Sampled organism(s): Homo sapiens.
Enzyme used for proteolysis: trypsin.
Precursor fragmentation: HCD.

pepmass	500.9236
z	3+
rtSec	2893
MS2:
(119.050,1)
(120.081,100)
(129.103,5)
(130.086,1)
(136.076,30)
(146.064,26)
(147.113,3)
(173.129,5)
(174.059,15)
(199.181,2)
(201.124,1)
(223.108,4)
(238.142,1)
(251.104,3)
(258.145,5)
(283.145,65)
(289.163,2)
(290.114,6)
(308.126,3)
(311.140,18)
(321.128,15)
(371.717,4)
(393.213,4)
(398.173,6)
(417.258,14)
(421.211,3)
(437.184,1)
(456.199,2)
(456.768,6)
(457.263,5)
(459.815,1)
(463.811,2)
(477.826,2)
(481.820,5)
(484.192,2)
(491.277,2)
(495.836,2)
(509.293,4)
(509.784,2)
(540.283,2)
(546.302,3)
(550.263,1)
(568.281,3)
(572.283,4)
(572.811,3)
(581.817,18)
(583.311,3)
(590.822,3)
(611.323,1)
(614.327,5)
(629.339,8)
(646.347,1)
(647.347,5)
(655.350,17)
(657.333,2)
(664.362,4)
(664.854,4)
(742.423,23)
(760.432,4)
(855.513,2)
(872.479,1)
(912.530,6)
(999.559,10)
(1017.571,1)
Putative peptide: (+42.01)-MFYSGLLTEGGRK (confidence 0.99)
Chemical formula: C67H105N17O20S | Calculated monoisotopic mass: 1499.7443 Da | Precursor error: +3.1 ppm | Backbone bonds with an ion: 8 of 12 | Organism: Homo sapiens | Residues the ladder does not order: S4-L6, G10-R12
Peak identities: y1 +K = 147.113; y4 +GGR = 417.258; y5 +E = 546.302; y6 +T = 647.347; y7 +L = 760.432; y10 +SGL = 1017.571; y10^2+ = 509.293; y11^2+ +Y = 590.822; y12^2+ +F = 664.362; b1 +(+42.01)-M = 174.059; b2 +F = 321.128; b3 +Y = 484.192; y1-H2O = 129.103; y1-NH3 = 130.086; y6-H2O = 629.339; y7-H2O = 742.423; y7-H2O^2+ = 371.717; y8-H2O = 855.513; y9-H2O = 912.530; y9-H2O^2+ = 456.768; y9-NH3^2+ = 457.263; y10-H2O = 999.559; y11-H2O^2+ = 581.817; y12-H2O^2+ = 655.350; a1 = 146.064; a3 = 456.199; int. YS-CO = 223.108; int. YS = 251.104; int. SGL = 258.145; int. FY-CO = 283.145; int. YSG-H2O = 290.114; int. YSG = 308.126; int. FY = 311.140; int. FYS = 398.173; int. YSGL = 421.211; immonium F = 120.081; immonium Y = 136.076